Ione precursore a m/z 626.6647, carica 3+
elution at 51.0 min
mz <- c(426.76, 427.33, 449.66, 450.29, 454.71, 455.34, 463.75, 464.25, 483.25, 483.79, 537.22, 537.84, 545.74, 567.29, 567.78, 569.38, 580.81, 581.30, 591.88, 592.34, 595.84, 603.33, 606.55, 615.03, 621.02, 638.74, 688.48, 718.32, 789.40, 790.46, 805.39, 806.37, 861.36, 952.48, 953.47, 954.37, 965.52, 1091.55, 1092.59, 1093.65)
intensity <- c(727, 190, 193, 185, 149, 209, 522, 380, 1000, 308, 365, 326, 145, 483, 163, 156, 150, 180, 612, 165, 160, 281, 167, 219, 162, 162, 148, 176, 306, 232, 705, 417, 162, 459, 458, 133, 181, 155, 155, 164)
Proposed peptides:
  [TMTpro]-VVANTHFSDASGGGVR, probability 0.90
PTMs: a TMTpro tag on the N-terminus
Calculated mass: 1876.9716 Da
Explained intensity: 38%
Protein: Division initiation protein (KY5_1114c, A0A291Q3E7)
Protein positions: 191-206
Organism: Streptomyces formicae
Order not fixed by the main ion series: V1-N4, A10-R16
Peak identities: 427.33 -> y5-H2O, 463.75 -> b6++, 537.22 -> b7++, 545.74 -> y11++, 581.30 -> b8++, 595.84 -> y12++, 603.33 -> y7, 621.02 -> prec-H2O+++, 638.74 -> b9++, 688.48 -> b4 or y14++, 718.32 -> y8, 789.40 -> b5, 805.39 -> y9, 806.37 -> y9 isotope, 952.48 -> y10

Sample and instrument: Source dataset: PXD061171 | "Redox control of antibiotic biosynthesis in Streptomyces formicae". Sample source (organism): Streptomyces formicae. Experimental condition: material: whole-cell biomass; medium: SFM agar; time: 5 days growth. Peptides were generated by digestion with trypsin. MS instrument: Orbitrap Eclipse | fragmentation: CID. Fragments were measured at unit resolution, so match them within 0.5 m/z.